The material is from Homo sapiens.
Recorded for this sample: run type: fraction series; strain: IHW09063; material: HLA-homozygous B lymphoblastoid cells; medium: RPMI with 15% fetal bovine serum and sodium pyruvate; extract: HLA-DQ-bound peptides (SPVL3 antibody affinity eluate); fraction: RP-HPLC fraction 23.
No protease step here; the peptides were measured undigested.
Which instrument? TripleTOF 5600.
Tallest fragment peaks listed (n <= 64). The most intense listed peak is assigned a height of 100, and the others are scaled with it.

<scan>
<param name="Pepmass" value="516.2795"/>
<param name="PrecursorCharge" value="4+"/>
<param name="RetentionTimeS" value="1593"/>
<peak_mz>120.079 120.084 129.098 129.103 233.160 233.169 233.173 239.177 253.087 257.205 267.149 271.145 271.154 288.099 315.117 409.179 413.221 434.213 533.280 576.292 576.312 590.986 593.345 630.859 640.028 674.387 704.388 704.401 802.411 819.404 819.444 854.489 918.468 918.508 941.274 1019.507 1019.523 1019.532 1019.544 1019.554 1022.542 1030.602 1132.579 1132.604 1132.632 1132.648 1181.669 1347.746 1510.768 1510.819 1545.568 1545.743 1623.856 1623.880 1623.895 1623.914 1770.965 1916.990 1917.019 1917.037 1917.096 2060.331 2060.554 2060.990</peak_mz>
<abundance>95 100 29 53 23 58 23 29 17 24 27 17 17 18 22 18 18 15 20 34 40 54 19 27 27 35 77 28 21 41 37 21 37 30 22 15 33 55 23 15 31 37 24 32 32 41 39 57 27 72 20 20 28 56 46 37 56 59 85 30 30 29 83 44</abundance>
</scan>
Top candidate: GSFFLYSKLTVDKSRWQ
Probability correct: 99%
Elemental formula: C97H144N24O26
Theoretical neutral mass: 2061.0684 Da
Mass error: +9.9 ppm
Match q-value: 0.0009
Precursor neutral mass: 2061.089 Da
Annotation: imm. F 120.079, y5 704.388, y12 1510.819, y11 1347.746, y14 1770.965, y13 1623.880, y14^3 590.986, y6 819.404, y7 918.468, y11^2 674.387, y4 576.292, y8 1019.523, y9 1132.604, y15^3 640.028, y10^2 630.859, y6-NH3 802.411